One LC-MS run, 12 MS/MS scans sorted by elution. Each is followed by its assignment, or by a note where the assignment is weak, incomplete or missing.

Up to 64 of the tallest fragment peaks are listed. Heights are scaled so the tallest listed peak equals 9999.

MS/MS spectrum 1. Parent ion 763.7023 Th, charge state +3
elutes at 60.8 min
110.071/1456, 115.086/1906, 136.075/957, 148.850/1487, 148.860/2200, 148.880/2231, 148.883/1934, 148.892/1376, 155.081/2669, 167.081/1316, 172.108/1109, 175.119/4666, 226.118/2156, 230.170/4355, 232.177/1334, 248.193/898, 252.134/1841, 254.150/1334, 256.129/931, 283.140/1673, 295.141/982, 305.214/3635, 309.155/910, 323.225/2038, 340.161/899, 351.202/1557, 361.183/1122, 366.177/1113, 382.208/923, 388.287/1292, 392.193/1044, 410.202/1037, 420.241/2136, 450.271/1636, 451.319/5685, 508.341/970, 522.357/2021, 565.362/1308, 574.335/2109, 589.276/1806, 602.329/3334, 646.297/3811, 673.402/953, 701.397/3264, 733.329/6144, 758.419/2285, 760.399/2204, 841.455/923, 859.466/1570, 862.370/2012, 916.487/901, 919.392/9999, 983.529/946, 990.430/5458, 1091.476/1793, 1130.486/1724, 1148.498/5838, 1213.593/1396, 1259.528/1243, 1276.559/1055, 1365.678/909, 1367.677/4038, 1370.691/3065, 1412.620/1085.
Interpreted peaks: y1 +R 175.12, y3 +GE 361.18, y5 +PM 589.28, y5^2+ 295.14, y6 +G 646.30, y7 +S 733.33, y8 +E 862.37, y9 +G 919.39, y10 +A 990.43, y11 +T 1091.48, y12 +G 1148.50, y13 +Q 1276.56, b3 +TGP 256.13, b5 +PG 410.20, b9 760.40, b10 +V 859.47, b11 +G 916.49, y12-H2O 1130.49, y13-NH3 1259.53, y15-H2O 1412.62, b5-H2O 392.19, b10-H2O 841.46, a5 382.21, GP internal 155.08, PQ internal 226.12, GPP internal 252.13, PGV internal 254.15, GPQ internal 283.14, GPPG internal 309.16, GPQG internal 340.16, PPGV internal 351.20, PPGVV internal 450.27
Interpretation: TGPPGPPGVVGPQGTAGESGPMGER (0.99)
Monoisotopic mass: 2288.0855 Da; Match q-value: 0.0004

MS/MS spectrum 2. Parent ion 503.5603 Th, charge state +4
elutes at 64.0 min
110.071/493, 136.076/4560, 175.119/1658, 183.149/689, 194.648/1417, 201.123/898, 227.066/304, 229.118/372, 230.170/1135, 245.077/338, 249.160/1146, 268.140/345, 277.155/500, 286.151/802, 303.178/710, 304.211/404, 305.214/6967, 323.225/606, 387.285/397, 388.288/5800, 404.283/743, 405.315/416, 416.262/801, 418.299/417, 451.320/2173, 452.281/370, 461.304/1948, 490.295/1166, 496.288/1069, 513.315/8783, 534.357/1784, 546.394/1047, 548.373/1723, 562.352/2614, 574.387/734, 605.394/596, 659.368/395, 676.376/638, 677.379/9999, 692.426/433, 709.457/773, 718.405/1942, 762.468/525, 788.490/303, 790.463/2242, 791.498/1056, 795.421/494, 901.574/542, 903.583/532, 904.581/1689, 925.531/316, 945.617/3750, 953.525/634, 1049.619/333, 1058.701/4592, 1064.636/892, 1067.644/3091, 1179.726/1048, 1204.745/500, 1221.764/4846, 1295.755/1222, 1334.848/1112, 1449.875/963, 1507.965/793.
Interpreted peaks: y1 +R 175.12, y2 +Q 303.18, y3 +I 416.26, y4 +P 513.32, y5 +K[TMTpro] 945.62, y6 +L 1058.70, y7 +Y 1221.76, y8 +L 1334.85, y9 +D 1449.88, b2 +[TMTpro]-KE 562.35, b3 +D 677.38, b4 +L 790.46, b5 +Y 953.53, y2-NH3 286.15, y4-NH3 496.29, y7-NH3 1204.75, b3-H2O 659.37, a1 405.32, a2 534.36, a4 762.47, a5 925.53, DL-CO internal 201.12, ED-H2O internal 227.07, DL internal 229.12, ED internal 245.08, LY-CO internal 249.16, LY internal 277.16, LK[TMTpro] internal 546.39, YLK[TMTpro] internal 709.46, immonium Y 136.08, cleaved tag 305.21
Interpretation: [TMTpro]-KEDLYLK[TMTpro]PIQR (0.85) / K[TMTpro]EDLYLK[TMTpro]PIQR (0.10)
Positional isomers that this scan does not fully resolve.
Monoisotopic mass: 2010.2123 Da

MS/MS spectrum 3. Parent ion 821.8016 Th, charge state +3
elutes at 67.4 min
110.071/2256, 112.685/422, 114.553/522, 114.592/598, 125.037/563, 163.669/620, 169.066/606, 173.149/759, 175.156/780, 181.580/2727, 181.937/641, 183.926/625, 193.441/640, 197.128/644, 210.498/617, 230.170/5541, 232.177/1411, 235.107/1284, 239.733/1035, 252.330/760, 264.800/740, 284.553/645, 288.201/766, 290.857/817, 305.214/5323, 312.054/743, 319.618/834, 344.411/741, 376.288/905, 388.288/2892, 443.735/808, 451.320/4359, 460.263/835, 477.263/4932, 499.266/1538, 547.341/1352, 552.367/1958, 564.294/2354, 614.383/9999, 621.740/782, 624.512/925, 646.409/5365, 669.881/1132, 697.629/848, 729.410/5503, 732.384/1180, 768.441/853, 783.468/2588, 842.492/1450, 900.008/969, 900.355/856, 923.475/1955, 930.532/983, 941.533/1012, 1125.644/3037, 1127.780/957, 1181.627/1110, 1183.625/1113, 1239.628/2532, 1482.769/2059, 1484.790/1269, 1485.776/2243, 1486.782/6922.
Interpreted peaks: y1 +K[TMTpro] 451.32, y2 +Y 614.38, y3 +N[Deamidated] 729.41, y4 +I 842.49, y7 +PVS 1125.64, b2 +[TMTpro]-GD 477.26, b3 +S 564.29, b5 +PA 732.38, b8^2+ +SSK[TMTpro] 669.88, cleaved tag 305.21
Interpretation: [TMTpro]-GDSPASSK[TMTpro]PVSIN[Deamidated]YK[TMTpro] (0.99)
Monoisotopic mass: 2462.3838 Da; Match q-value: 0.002

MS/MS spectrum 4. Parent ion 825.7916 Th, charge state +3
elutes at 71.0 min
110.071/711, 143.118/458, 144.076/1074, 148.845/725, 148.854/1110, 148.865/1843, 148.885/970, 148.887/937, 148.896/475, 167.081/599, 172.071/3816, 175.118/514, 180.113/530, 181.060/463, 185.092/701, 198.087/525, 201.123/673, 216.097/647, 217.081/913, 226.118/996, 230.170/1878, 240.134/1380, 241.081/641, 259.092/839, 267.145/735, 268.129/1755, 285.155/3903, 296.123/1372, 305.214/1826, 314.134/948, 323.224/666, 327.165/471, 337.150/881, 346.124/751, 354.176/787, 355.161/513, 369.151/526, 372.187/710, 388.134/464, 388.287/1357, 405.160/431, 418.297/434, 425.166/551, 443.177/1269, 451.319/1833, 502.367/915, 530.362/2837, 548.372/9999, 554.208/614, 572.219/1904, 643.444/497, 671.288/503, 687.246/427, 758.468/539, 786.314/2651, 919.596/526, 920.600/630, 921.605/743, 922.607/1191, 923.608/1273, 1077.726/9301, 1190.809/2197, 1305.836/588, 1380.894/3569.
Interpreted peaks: y1 +K[TMTpro] 451.32, y2 +P 548.37, y4 +PK[TMTpro] 1077.73, y5 +I 1190.81, y6 +D 1305.84, b2 +NG 172.07, b3 +L 285.16, b4 +S 372.19, y2-H2O 530.36, y8-H2O^2+ 758.47, b3-H2O 267.15, b3-NH3 268.13, b4-H2O 354.18, b4-NH3 355.16, a2 144.08, PS-H2O internal 167.08, PS internal 185.09, SQ-H2O internal 198.09, LS internal 201.12, SQ internal 216.10, SE internal 217.08, QP internal 226.12, EE-H2O internal 241.08, EE internal 259.09, PSE-H2O internal 296.12, PSE internal 314.13, SEE internal 346.12, EEE internal 388.13, PSEE internal 443.18, PSEEE internal 572.22, IPK[TMTpro] internal 643.44, PSEEEV internal 671.29, cleaved tag 305.21
Interpretation: NGLSQPSEEEVDIPK[TMTpro]PK[TMTpro] (0.99)
Monoisotopic mass: 2474.3514 Da; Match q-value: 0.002

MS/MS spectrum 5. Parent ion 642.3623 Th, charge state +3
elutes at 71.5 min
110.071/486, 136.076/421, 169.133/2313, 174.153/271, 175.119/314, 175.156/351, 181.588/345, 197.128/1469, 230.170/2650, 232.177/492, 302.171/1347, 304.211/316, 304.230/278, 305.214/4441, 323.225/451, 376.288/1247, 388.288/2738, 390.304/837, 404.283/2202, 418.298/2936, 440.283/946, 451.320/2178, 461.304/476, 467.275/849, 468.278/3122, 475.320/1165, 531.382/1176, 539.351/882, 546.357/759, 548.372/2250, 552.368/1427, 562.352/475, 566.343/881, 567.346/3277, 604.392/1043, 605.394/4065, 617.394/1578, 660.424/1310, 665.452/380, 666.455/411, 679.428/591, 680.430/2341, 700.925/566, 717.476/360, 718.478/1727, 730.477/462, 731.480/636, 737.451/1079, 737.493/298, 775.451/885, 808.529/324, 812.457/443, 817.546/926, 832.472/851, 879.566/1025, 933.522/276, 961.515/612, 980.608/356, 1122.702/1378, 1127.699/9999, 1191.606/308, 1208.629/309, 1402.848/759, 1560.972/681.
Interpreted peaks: y3 +PVS 302.17, b1 +[TMTpro]-I 418.30, b2 +I 531.38, b3 +E 660.42, b4 +N[Deamidated] 775.45, b5 +G 832.47, b6 +E 961.52, b8 +TE 1191.61, b9^2+ +K[TMTpro] 812.46, a1 390.30, a6 933.52, cleaved tag 305.21
Interpretation: [TMTpro]-IIEN[Deamidated]GETEK[TMTpro]PVS (0.90)
Monoisotopic mass: 1924.0650 Da; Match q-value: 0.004

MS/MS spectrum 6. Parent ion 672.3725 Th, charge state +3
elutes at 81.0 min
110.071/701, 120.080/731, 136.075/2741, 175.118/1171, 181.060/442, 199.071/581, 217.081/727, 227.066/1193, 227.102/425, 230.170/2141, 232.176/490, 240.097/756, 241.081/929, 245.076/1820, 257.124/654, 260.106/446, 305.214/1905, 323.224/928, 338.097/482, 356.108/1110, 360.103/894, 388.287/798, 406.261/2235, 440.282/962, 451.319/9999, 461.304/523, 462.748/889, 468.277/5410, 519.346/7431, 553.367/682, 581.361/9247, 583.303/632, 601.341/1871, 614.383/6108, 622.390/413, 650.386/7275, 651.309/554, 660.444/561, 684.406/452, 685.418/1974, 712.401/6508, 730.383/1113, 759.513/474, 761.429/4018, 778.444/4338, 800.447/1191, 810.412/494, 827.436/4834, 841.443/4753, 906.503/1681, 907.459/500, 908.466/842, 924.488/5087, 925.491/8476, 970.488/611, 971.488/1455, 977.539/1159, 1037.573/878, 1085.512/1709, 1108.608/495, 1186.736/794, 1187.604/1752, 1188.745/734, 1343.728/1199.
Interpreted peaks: y1 +R 175.12, y5 601.34, y6 +E 730.38, y7 +P 827.44, y8 +P 924.49, y8^2+ 462.75, y9 +L 1037.57, y10 +A 1108.61, b1 +[TMTpro]-T 406.26, b2 +L 519.35, b3 +M 650.39, b4 +Q 778.44, b5 +Q 906.50, b6 +A 977.54, y7-NH3 810.41, y8-NH3 907.46, a3 622.39, PPEAQQ internal 651.31, cleaved tag 305.21, y8-NH3 13C 908.47, y8 13C 925.49
Interpretation: [TMTpro]-TLMQQALPPEAQQVR isolated at M+1 (0.99)
Monoisotopic mass: 2013.1002 Da; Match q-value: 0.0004

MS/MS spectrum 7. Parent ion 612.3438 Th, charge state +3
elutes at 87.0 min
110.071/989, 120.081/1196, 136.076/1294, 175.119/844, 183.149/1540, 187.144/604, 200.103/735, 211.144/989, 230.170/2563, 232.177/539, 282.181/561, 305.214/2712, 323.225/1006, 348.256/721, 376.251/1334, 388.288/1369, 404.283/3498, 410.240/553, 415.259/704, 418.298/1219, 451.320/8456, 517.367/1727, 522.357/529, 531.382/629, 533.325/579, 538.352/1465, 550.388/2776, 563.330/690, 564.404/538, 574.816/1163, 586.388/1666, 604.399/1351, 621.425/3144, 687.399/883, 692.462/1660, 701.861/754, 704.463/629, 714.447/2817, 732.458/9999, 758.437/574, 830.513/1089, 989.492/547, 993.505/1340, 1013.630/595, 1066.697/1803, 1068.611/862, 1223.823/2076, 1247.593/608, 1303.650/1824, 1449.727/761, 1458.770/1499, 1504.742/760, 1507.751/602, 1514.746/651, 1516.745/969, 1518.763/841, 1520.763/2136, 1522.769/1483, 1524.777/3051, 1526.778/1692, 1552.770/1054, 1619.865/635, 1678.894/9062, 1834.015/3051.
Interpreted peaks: y1 +K[TMTpro] 451.32, y7^2+ 574.82, b1 +[TMTpro]-A 376.25, b4 +PVD 687.40, b8-H2O 1068.61, a1 348.26, immonium F 120.08, cleaved tag 305.21
Interpretation: [TMTpro]-APVDITGQFEK[TMTpro] plus a sodium ion in place of a proton (+21.982 Da), site not determined (0.30) / [TMTpro]-VISDEDLELLLDR isolated at M+1 (0.10) / something else (0.60)
Another sequence also explains some of the peaks.

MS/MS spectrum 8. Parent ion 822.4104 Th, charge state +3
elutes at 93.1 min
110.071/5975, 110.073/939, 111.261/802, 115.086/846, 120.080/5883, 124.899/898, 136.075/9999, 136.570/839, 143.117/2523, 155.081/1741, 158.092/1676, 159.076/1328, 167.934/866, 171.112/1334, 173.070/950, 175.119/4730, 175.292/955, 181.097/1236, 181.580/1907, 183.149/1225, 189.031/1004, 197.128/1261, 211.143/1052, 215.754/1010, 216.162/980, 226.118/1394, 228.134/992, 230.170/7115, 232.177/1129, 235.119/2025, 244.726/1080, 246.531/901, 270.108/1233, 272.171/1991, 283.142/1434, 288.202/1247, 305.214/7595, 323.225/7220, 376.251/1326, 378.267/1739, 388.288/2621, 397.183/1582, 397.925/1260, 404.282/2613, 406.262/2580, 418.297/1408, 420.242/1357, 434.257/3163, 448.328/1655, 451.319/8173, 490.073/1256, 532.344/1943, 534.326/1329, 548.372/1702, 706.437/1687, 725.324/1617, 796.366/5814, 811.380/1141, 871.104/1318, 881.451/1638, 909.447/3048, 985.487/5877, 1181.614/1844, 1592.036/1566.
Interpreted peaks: y1 +R 175.12, y2 +I 288.20, y9 985.49, y11 +PV 1181.61, b1 +[TMTpro]-E 434.26, b3 +MC[Carbamidomethyl] 725.32, b4 +A 796.37, b5 +L 909.45, y1-NH3 158.09, a1 406.26, a5 881.45, cleaved tag 305.21
Interpretation: [TMTpro]-EMC[Carbamidomethyl]ALITC[Carbamidomethyl]PVPAC[Carbamidomethyl]GNPTIR isolated at M+1 (0.90)
Monoisotopic mass: 2463.2067 Da; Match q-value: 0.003

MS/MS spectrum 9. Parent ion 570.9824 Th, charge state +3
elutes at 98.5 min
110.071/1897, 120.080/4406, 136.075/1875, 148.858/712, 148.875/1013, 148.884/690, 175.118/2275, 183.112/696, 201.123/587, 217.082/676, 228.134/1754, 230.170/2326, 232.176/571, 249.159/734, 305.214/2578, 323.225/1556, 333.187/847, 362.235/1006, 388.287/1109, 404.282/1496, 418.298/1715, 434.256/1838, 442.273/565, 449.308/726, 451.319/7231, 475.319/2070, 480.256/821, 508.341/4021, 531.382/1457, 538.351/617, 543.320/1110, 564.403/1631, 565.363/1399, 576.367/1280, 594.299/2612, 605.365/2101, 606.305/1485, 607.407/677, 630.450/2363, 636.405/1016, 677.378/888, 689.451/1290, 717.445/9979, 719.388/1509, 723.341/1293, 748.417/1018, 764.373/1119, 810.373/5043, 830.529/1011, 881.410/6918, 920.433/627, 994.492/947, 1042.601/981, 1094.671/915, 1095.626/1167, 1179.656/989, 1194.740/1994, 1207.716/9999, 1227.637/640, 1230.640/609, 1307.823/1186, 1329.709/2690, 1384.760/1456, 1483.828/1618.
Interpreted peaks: y1 +R 175.12, y3 +AS 333.19, y4 +F 480.26, y5 +N 594.30, y6 +E 723.34, y7 +S 810.37, y8 +A 881.41, y9 +I 994.49, b1 +[TMTpro]-G 362.24, b2 +L 475.32, b4 +EL 717.45, b5 +I 830.53, a3 576.37, a4 689.45, immonium F 120.08, cleaved tag 305.21
Interpretation: [TMTpro]-GLELIASENFASR (0.99)
Monoisotopic mass: 1709.9273 Da; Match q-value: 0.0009

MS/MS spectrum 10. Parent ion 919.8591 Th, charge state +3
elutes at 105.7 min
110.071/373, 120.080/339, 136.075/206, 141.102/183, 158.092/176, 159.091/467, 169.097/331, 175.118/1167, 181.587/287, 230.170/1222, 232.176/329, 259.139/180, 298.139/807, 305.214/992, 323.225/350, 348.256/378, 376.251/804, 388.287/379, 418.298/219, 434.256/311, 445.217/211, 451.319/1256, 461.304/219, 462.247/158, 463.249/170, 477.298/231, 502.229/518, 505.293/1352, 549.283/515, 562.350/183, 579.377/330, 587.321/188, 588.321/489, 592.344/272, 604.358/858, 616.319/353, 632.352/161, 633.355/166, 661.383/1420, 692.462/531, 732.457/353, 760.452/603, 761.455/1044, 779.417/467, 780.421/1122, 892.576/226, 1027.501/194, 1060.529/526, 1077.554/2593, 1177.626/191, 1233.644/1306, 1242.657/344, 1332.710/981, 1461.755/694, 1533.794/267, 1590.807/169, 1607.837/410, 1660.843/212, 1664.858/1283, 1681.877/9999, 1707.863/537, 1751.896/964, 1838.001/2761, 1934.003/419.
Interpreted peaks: y1 +K[TMTpro] 451.32, y2 +Q 579.38, y3 +L 692.46, y5 +SI 892.58, b1 +[TMTpro]-E 434.26, b2 +D 549.28, b9 1751.90, y2-NH3 562.35, b11-H2O 1934.00, immonium Y 136.08, cleaved tag 305.21
Interpretation: [TMTpro]-EDIK[TMTpro]DYYTDLSILQK[TMTpro] isolated at M+1 (0.90)
Monoisotopic mass: 2755.5465 Da; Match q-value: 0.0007

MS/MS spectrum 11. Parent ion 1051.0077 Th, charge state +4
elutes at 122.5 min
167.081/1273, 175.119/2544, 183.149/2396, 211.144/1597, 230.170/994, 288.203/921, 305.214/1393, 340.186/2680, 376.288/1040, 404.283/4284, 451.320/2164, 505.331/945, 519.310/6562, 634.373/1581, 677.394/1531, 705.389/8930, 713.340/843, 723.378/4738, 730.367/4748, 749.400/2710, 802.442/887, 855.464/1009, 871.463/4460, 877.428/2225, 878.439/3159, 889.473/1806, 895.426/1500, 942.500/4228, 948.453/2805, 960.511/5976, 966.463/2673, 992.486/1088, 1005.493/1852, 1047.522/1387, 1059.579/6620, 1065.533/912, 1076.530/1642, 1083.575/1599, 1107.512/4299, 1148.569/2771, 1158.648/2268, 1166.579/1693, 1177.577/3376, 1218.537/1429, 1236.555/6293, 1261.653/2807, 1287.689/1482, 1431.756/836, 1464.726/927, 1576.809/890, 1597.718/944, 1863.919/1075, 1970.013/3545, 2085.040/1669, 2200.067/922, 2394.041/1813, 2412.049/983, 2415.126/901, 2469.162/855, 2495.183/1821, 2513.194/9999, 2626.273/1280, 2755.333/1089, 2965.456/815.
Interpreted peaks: y1 +R 175.12, y2 +L 288.20, y7 730.37, y8 +F 877.43, y9 +Q 1005.49, y10 +A 1076.53, y11 +T 1177.58, y14 +STV 1464.73, y20 2085.04, y21 +D 2200.07, y24 +PSE 2513.19, y25 +I 2626.27, y26 +E 2755.33, y28 +PI 2965.46, b1 +[TMTpro]-V 404.28, b2 +T 505.33, b3 +E 634.37, b4 +D 749.40, b5 +E 878.44, b6 +N 992.49, b7 +D 1107.51, b8 +E 1236.56, b19 2412.05, y7-NH3 713.34, y24-H2O 2495.18, b8-H2O 1218.54, b19-H2O 2394.04, a1 376.29, PI-CO internal 183.15, PI internal 211.14, EPI internal 340.19, cleaved tag 305.21
Interpretation: [TMTpro]-VTEDENDEPIEIPSEDDGTVLLSTVTAQFPGAC[Carbamidomethyl]GLR + a sodium ion in place of a proton (+21.982 Da) (site open) (0.90)

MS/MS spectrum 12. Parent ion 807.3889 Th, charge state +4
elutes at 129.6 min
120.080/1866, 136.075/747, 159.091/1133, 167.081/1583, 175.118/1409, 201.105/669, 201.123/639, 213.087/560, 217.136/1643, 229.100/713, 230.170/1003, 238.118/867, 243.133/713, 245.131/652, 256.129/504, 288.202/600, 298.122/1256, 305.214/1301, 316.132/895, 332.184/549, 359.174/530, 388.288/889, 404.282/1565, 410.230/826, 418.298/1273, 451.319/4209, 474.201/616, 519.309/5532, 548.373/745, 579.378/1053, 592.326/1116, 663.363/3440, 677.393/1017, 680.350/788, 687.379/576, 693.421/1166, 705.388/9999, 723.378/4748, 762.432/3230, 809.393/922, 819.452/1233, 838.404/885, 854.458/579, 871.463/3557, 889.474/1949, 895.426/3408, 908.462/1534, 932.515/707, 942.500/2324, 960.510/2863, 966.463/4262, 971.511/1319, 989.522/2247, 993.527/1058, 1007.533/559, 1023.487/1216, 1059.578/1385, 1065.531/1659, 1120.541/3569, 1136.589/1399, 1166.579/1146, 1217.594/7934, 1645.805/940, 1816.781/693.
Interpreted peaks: -
Interpretation: no confident match

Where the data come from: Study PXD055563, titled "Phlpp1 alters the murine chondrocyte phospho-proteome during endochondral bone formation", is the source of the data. Biological source: Mus musculus. Sample conditions: material: chondrocytes; extract: total protein (unenriched); fraction: 06. Digest: trypsin. Instrument = Orbitrap Fusion Lumos.